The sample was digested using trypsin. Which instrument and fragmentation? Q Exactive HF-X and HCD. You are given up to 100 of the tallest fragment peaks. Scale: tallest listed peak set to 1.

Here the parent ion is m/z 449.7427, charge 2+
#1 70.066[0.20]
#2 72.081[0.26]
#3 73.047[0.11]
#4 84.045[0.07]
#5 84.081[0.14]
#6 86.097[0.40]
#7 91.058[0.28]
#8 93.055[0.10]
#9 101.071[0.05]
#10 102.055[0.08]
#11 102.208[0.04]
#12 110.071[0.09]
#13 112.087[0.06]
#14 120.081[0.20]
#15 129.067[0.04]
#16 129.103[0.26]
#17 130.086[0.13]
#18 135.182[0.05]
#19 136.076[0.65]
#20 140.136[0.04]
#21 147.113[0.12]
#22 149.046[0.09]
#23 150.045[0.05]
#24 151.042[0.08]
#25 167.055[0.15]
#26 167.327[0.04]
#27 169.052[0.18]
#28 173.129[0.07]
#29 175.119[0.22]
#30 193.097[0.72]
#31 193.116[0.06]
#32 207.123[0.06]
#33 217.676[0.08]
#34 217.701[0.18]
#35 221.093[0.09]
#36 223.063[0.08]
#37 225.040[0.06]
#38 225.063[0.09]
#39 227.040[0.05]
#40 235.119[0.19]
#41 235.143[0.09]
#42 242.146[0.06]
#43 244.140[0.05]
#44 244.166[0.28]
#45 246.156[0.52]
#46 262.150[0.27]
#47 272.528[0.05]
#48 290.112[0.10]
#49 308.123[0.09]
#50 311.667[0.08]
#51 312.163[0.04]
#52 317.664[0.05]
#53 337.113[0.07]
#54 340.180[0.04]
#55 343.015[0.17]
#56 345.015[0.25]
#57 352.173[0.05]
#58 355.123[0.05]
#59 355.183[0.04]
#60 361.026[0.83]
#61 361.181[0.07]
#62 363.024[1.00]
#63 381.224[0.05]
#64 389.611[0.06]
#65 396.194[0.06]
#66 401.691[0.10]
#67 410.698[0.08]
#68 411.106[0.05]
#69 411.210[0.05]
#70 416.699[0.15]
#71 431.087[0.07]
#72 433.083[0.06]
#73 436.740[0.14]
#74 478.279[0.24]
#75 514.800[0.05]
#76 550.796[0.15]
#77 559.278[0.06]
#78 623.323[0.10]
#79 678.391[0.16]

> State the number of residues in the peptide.
The peptide has 8 residues.

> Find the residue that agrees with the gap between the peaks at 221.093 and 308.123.
The peaks are 87.030 apart, matching serine (S) with residue mass 87.032.

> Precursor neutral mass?
897.471 Da [(m/z − 1.00728) × 2].

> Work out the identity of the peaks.
70.066	immonium P
84.081	immonium K-NH3
86.097	immonium L/I
110.071	immonium H
129.103	y1-H2O+
130.086	y1-NH3+
136.076	immonium Y
147.113	y1+
193.097	a2+
221.093	b2+
244.166	y2+
290.112	b3-H2O+
308.123	b3+
381.224	y3+
478.279	y4+
678.391	y6+

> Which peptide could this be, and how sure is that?
GYSLPHPK
Confidence in the match: 0.99
Other possibilities: none

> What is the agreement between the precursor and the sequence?
m/z (calc) = 449.7427; error = 0.0 ppm.

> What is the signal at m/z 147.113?
Ion: y1+. m/z: 147.113. Corresponds to the last residue (K), charge 1+.

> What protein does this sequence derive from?
Protein PRRC2B (Prrc2b, Q7TPM1), residues 773 to 780.